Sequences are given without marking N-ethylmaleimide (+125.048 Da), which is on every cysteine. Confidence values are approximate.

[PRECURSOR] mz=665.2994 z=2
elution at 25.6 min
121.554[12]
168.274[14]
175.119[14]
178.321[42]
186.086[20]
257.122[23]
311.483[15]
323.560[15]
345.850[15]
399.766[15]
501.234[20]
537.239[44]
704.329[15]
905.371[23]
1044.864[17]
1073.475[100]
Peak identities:
- 175.119: y1 +R
- 905.371: y9
- 1073.475: y11 +PA
- 537.239: y11++
- 186.086: b2 +NA
- 257.122: b3 +A
Suggested sequence: NAAPAGSGGWGDNR, probability 0.90
Chemical formula: C54H80N20O20 | Precursor error: -1.1 ppm | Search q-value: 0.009 | Measured neutral mass: 1328.584 Da | Order not shown by the fragments: N1-A2, P4-A5, G6-N13

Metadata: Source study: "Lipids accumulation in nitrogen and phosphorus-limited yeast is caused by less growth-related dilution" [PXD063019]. The study's record names Yarrowia lipolytica and Rhodotorula toruloides. The sample: strain: IFO0880; material: cells; method: label-free data-dependent acquisition, Orbitrap Fusion Lumos. Proteolysis: trypsin. Fragmented by HCD.